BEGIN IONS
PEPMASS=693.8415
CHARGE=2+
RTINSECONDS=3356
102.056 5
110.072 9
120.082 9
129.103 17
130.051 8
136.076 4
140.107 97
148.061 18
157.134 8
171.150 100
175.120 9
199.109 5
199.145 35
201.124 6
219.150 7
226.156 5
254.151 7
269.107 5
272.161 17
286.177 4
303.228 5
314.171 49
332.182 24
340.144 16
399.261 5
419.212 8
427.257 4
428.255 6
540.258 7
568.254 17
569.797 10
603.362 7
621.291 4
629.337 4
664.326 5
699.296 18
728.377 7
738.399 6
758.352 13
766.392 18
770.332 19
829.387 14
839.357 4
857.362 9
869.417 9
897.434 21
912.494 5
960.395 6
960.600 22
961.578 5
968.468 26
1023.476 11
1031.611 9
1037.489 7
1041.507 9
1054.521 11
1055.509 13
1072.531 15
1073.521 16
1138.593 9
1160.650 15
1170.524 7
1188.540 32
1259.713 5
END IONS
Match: VVDLMAHMASK[Propionyl]E, probability 90%
Modifications: propionylation on K11
Molecular formula: C59H99N15O19S2
Calculated mass: 1385.6683 Da
Mass error: +0.1 ppm
Backbone bonds with an ion: 10 of 11
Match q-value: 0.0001
Protein's organism: Homo sapiens
Neutral mass: 1385.668 Da
Stretches of unproven order: none
Fragment assignments:
y1: 148.061
y2: 332.182
y3: 419.212
y5: 621.291
y6: 758.352
y7: 829.387
y9: 1073.521
y10: 1188.540
b2: 199.145
b3: 314.171
b4: 427.257
b6: 629.337
b7: 766.392
b8: 897.434
b9: 968.468
b10: 1055.509
y1-H2O: 130.051
y10-H2O: 1170.524
b10-H2O: 1037.489
a2: 171.150
a3: 286.177
a4: 399.261
a7: 738.399
internal-SK[Propionyl]-H2O: 254.151
internal-HM: 269.107
internal-SK[Propionyl]: 272.161
internal-MAH: 340.144
Imm-E: 102.056
Imm-H: 110.072

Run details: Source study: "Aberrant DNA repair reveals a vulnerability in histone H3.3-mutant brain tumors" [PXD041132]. The specimen is from Homo sapiens. Conditions of this sample: strain: U2OS; material: cells (histone gel bands from total extract). Proteins were subjected to digestion with trypsin. Instrument: Q Exactive HF, HCD.